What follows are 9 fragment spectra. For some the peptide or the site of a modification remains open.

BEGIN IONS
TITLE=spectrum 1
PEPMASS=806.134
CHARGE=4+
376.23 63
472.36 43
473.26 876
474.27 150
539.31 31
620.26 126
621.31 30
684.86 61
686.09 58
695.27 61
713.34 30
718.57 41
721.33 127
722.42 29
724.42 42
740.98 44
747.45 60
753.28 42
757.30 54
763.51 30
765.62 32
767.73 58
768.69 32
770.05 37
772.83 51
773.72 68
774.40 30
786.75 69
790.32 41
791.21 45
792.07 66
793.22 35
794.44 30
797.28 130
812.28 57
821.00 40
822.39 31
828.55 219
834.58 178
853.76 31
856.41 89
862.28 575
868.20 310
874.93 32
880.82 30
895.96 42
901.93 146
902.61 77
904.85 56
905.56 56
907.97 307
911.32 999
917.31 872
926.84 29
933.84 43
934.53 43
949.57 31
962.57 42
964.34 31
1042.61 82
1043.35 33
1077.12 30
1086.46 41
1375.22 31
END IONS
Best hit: (tmt)-ATFHTPFSHLGQSPEGC(cam)S(ph)SYTFPK(tmt)
Conf.: possible
Other candidates: (tmt)-ATFHTPFSHLGQSPEGC(cam)SS(ph)YTFPK(tmt) [unlikely]; (tmt)-ATFHTPFSHLGQSPEGC(cam)SSY(ph)TFPK(tmt) [unlikely]
Taxon: Homo sapiens
Fragment assignments for the leading candidate: y1 +K(tmt) = 376.23 | y2 +P = 473.26 | y3 +F = 620.26 | y4 +T = 721.33 | y11(2+) = 791.21 | b10(2+) = 684.86 | b11(2+) +G = 713.34 | b13(2+) +QS = 821.00 | b15(2+) +PE = 933.84 | b16(2+) +G = 962.57 | b17(2+) +C(cam) = 1042.61 | b21(3+) = 868.20 | b22(3+) +F = 917.31 | y22-H3PO4(3+) = 907.97 | b18-H3PO4(2+) = 1077.12 | a6 = 856.41 | b20(3+) or y12(2+) = 834.58 | y2 M+1 = 474.27 | y3 M+1 = 621.31 | y4 M+1 = 722.42

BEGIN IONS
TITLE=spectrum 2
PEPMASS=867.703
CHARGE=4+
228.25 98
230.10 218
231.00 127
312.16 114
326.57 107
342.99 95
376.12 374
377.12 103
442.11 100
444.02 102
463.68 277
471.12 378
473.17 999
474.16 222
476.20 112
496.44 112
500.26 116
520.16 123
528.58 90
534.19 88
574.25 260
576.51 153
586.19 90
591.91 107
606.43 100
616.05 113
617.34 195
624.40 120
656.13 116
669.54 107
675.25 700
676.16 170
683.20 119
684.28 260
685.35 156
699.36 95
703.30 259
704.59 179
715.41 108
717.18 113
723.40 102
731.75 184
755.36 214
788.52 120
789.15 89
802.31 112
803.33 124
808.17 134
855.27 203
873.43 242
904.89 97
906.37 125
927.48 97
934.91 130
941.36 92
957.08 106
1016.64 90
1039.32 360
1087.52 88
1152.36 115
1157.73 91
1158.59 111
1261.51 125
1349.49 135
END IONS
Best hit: no confident match

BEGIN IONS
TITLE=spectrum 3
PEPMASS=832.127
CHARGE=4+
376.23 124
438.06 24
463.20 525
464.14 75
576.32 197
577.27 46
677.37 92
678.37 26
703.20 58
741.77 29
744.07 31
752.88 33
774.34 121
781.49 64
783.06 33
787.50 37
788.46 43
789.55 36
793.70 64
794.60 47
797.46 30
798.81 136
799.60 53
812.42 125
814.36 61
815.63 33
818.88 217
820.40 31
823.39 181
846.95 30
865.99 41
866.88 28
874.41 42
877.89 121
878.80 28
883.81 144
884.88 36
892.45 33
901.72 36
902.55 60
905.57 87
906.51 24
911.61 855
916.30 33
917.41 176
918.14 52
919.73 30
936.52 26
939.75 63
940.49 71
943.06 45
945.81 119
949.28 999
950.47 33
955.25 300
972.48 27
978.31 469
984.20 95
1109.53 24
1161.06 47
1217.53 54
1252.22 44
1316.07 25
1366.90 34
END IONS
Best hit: (tmt)-GLRDS(ph)HSS(ph)EEDEASSQTDLSQTISK(tmt)
Conf.: unlikely
Other candidates: (tmt)-GLRDS(ph)HS(ph)SEEDEASSQTDLSQTISK(tmt) [unlikely]; (tmt)-GLRDSHS(ph)S(ph)EEDEASSQTDLSQTISK(tmt) [unlikely]
Taxon: Homo sapiens
Fragment assignments for the leading candidate: y1 +K(tmt) = 376.23 | y2 +S = 463.20 | y3 +I = 576.32 | y4 +T = 677.37 | y6 +SQ = 892.45 | b14(2+) = 945.81 | b18(2+) = 1161.06 | b18(3+) = 774.34 | b19(2+) +L = 1217.53 | b19(3+) = 812.42 | b21(3+) +SQ = 883.81 | b22(3+) +T = 917.41 | b23(3+) +I = 955.25 | y5-H2O = 787.50 | y5-NH3 = 788.46 | y6-H2O = 874.41 | b5-H2O = 820.40 | b11-H3PO4(2+) = 752.88 | b15-H3PO4(2+) = 939.75 | b24(3+) or y16(2+) = 984.20 | y2 M+1 = 464.14 | y3 M+1 = 577.27 | y4 M+1 = 678.37

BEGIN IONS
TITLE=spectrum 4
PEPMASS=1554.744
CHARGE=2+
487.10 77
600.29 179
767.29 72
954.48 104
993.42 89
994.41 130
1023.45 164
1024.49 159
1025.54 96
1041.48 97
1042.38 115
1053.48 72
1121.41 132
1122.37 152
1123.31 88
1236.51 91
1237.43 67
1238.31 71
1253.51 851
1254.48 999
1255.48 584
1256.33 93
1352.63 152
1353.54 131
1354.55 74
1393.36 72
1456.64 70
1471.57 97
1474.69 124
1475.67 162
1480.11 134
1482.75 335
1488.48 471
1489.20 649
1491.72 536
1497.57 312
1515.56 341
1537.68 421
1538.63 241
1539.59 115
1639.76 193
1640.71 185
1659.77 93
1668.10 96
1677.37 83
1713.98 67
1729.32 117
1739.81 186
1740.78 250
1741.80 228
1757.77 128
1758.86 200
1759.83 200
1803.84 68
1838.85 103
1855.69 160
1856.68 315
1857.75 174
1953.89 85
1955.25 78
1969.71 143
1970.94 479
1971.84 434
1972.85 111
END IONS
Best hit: unassigned

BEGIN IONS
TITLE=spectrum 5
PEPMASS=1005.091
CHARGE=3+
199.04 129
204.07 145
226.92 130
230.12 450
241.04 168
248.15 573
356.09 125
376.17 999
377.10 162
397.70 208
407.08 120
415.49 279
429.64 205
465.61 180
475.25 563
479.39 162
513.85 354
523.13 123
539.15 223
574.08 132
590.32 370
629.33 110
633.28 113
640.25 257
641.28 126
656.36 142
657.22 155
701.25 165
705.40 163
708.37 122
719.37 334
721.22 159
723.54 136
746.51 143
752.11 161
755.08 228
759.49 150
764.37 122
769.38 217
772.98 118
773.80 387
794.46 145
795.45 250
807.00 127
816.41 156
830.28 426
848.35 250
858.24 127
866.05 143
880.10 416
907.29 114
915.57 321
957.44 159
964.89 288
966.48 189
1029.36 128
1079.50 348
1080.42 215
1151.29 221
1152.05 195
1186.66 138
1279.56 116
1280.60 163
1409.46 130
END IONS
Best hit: (tmt)-NTM(ox)EHVS(ph)SS(ph)EESIIS(ph)QETYK(tmt)
Conf.: possible
Other candidates: (tmt)-NTM(ox)EHVS(ph)S(ph)SEESIIS(ph)QETYK(tmt) [unlikely]; (tmt)-NTM(ox)EHVSS(ph)S(ph)EESIIS(ph)QETYK(tmt) [unlikely]
Fragment assignments for the leading candidate: y1 +K(tmt) = 376.17 | y2 +Y = 539.15 | y3 +T = 640.25 | y4 +E = 769.38 | b4 = 721.22 | b5 +H = 858.24 | b5(2+) = 429.64 | b6 +V = 957.44 | b6(2+) = 479.39 | y7-H3PO4 = 1079.50 | y9-H3PO4 = 1279.56 | b7-H3PO4(2+) = 513.85 | b10-H3PO4 = 1409.46 | b10-H3PO4(2+) = 705.40 | a5 = 830.28 | y6-H3PO4 or b14-H2O(2+) = 966.48 | y15-H3PO4(2+) or y14(2+) = 1029.36 | y1 M+1 = 377.10 | y3 M+1 = 641.28 | y7-H3PO4 M+1 = 1080.42

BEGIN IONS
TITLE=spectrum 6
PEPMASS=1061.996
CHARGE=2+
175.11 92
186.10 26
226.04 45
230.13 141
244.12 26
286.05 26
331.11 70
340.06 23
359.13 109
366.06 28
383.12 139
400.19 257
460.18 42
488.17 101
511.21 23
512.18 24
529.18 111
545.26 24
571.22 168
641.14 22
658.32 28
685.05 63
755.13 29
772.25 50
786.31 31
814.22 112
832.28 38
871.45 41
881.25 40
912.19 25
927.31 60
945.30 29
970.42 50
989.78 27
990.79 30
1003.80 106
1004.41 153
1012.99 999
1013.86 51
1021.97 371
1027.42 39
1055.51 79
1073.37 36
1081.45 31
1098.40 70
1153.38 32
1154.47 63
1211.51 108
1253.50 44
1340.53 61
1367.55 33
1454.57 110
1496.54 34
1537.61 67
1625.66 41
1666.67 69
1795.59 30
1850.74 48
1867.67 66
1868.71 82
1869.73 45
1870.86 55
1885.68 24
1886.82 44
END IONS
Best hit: (tmt)-EET(ph)NEIQVVNEEPQR
Conf.: confident
Chemical formula: C82[13C]4H141N23[15N]O36P
Calculated monoisotopic mass: 2121.9782 Da
Matched intensity: 66%
Taxon: Homo sapiens
Fragment assignments: y1 +R = 175.11 | y3 +PQ = 400.19 | y4 +E = 529.18 | y5 +E = 658.32 | y6 +N = 772.25 | y7 +V = 871.45 | y8 +V = 970.42 | y9 +Q = 1098.40 | y10 +I = 1211.51 | y11 +E = 1340.53 | y12 +N = 1454.57 | b1 +(tmt)-E = 359.13 | b2 +E = 488.17 | b5 +T(ph)NE = 912.19 | b7 +IQ = 1153.38 | y2-NH3 = 286.05 | y3-NH3 = 383.12 | y4-H2O = 511.21 | y4-NH3 = 512.18 | y9-NH3 = 1081.45 | y13-H3PO4 = 1537.61 | y14-H3PO4 = 1666.67 | b3-H3PO4 = 571.22 | b5-H3PO4 = 814.22 | b6-H3PO4 = 927.31 | b7-H3PO4 = 1055.51 | b8-H3PO4 = 1154.47 | b9-H3PO4 = 1253.50 | b10-H3PO4 = 1367.55 | b11-H3PO4 = 1496.54 | b12-H3PO4 = 1625.66 | b14-H3PO4 = 1850.74 | a1 = 331.11 | a2 = 460.18 | precursor-H3PO4(2+) = 1012.99

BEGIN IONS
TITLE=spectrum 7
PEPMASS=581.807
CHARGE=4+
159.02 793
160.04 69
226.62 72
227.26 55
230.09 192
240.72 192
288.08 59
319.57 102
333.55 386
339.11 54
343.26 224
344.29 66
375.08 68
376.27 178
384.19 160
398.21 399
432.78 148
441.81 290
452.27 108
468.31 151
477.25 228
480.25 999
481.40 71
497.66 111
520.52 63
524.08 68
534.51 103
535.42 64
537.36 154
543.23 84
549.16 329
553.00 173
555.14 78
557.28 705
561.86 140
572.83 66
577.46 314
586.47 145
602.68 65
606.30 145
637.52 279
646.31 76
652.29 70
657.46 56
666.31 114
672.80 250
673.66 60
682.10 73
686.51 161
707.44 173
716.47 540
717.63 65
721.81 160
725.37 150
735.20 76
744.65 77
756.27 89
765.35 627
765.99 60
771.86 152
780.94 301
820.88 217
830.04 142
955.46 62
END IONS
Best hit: (tmt)-IHWESASLLRS(ph)EETK(tmt)
Conf.: possible
Other candidates: (tmt)-IHWESASLLRSEET(ph)K(tmt) [possible]
Taxon: Homo sapiens
Fragment assignments for the leading candidate: y1 +K(tmt) = 376.27 | y2 +T = 477.25 | y3 +E = 606.30 | y4 +E = 735.20 | y7(2+) +LRS(ph) = 586.47 | y9(2+) +SL = 686.51 | y10(2+) +A = 721.81 | y11(2+) +S = 765.35 | y12(2+) +E = 830.04 | b1 +(tmt)-I = 343.26 | b2 +H = 480.25 | b2(2+) = 240.72 | b3 +W = 666.31 | b3(2+) = 333.55 | b4(2+) +E = 398.21 | b5(2+) +S = 441.81 | y7-H3PO4(2+) = 537.36 | y9-H3PO4(2+) = 637.52 | y11-H3PO4(2+) = 716.47 | y12-H3PO4(2+) = 780.94 | precursor-H3PO4(4+) = 557.28 | immonium W = 159.02 | b2 M+1 = 481.40

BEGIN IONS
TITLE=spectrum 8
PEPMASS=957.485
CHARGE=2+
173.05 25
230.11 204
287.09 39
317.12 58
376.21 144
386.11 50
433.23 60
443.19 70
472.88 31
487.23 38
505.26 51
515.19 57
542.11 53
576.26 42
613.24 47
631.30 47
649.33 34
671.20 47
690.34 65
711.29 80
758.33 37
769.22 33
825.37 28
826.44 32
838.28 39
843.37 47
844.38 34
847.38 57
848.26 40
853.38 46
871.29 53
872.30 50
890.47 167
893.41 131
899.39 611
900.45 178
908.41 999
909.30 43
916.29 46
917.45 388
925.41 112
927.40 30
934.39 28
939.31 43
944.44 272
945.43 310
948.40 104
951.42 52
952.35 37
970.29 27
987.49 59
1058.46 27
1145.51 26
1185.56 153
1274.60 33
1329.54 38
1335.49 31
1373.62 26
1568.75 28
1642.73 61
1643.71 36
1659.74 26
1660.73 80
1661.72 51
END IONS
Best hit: (tmt)-SS(ph)TGSPTSPLNAEK(tmt)
Conf.: likely
Other candidates: (tmt)-SST(ph)GSPTSPLNAEK(tmt) [unlikely]; (tmt)-SSTGS(ph)PTSPLNAEK(tmt) [unlikely]
Taxon: Homo sapiens
Fragment assignments for the leading candidate: y1 +K(tmt) = 376.21 | y2 +E = 505.26 | y3 +A = 576.26 | y4 +N = 690.34 | y6 +PL = 900.45 | y7 +S = 987.49 | y9 +PT = 1185.56 | b1 +(tmt)-S = 317.12 | b7 = 927.40 | b2-H3PO4 = 386.11 | b5-H3PO4 = 631.30 | b5-H2O = 711.29 | b8-H3PO4 = 916.29 | precursor-H3PO4(2+) = 908.41 | precursor-H2O(2+) = 948.40

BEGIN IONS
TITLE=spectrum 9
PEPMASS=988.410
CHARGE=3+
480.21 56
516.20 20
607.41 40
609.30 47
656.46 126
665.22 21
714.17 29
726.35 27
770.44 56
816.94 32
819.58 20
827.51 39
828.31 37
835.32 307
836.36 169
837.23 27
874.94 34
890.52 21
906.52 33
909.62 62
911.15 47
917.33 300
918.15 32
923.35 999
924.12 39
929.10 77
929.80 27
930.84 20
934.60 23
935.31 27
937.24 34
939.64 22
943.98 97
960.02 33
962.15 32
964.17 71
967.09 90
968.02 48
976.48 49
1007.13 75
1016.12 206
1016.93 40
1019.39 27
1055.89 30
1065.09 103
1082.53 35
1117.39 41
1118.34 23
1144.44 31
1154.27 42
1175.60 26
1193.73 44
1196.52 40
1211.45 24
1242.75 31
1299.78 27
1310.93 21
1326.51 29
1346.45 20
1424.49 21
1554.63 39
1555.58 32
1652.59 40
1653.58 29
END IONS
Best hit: (tmt)-GQTPLTEGS(ph)EDLDGHS(ph)DPEESFAR
Conf.: likely
Other candidates: (tmt)-GQTPLT(ph)EGSEDLDGHS(ph)DPEESFAR [unlikely]
Taxon: Homo sapiens
Fragment assignments for the leading candidate: y4 = 480.21 | y5 +E = 609.30 | y7 +PE = 835.32 | y9 +S(ph)D = 1117.39 | y11(2+) +GH = 656.46 | y13(2+) +LD = 770.44 | b3 +(tmt)-GQT = 516.20 | b5 +PL = 726.35 | b6 +T = 827.51 | b11 = 1424.49 | b17(2+) = 1065.09 | y9-H3PO4 = 1019.39 | y11-H3PO4(2+) = 607.41 | y16-H2O(2+) = 967.09 | y21-H3PO4(2+) = 1175.60 | b9-H3PO4 = 1082.53 | b11-H3PO4 = 1326.51 | b13-H3PO4 = 1554.63 | b15-H3PO4(2+) = 874.94 | b17-H3PO4(2+) = 1016.12 | b20-H3PO4(2+) = 1193.73 | y7 M+1 = 836.36 | y9 M+1 = 1118.34 | b13-H3PO4 M+1 = 1555.58

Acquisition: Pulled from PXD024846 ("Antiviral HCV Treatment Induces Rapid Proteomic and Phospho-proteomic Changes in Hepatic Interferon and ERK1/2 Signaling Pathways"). organism=Homo sapiens. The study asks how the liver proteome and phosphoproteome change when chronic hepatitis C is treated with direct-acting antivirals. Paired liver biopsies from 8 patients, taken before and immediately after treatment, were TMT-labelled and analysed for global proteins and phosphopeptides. MS/MS acquired on Orbitrap Fusion. Low-resolution MS/MS; allow 0.5 m/z on fragment masses.